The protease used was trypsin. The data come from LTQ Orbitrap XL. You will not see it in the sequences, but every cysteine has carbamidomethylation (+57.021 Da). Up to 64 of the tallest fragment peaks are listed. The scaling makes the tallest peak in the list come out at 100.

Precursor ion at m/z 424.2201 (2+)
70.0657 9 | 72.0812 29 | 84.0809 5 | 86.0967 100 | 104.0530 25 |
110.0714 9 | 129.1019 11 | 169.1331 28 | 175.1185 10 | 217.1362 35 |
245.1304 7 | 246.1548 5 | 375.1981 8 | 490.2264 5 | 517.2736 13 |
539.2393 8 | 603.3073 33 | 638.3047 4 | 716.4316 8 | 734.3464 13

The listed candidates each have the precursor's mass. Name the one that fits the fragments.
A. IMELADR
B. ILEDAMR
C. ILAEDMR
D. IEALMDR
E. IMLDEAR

E, namely IMLDEAR.

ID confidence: fairly high
Other candidates: LMIDEAR (very low)
Fragment ions, taking the likeliest candidate:
175.1185,y1
246.1548,y2
375.1981,y3
490.2264,y4
603.3073,y5
734.3464,y6
245.1304,b2
217.1362,a2
86.0967,imm. L/I
104.0530,imm. M